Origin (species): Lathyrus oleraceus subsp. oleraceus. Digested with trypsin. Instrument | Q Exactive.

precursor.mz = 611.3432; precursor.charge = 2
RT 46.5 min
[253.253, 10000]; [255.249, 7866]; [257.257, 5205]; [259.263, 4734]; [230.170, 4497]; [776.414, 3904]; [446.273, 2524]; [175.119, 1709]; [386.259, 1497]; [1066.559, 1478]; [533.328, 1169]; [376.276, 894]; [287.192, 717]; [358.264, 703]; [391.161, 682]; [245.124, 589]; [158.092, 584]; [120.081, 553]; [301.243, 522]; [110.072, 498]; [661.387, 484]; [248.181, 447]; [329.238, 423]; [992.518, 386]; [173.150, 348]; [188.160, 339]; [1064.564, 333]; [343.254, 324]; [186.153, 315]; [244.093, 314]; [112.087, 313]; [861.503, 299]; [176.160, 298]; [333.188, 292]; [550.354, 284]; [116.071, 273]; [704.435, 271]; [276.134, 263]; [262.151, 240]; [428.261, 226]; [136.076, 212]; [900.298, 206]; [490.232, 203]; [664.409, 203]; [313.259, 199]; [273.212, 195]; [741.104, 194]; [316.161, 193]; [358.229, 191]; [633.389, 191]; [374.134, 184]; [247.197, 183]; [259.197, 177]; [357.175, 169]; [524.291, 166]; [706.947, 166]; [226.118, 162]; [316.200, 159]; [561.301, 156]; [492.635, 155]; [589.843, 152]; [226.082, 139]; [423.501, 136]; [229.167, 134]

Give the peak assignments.
112.09,imm. R-NH3
120.08,imm. F
158.09,y1-NH3+
175.12,y1+
230.17,intact tag
245.12,y2-NH3+
259.20,a1+
262.15,y2+
287.19,b1+
316.16,y3-NH3+
333.19,y3+
357.18,internal QDI
358.26,a2+
386.26,b2+
391.16,internal FQD
428.26,y4-H2O+
446.27,y4+
490.23,internal VFQD
533.33,b3+
561.30,y5+
633.39,a4+
661.39,b4+
776.41,b5+

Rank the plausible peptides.
(tmt)-GVFQDIASR 99%

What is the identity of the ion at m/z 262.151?
It is y2+ at m/z 262.151: the last 2 residues (SR), charge 1+.

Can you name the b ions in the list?
b1, b2, b3, b4 and b5.

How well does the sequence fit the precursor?
The mass error is +0.2 ppm, as the calculated m/z is 611.3431.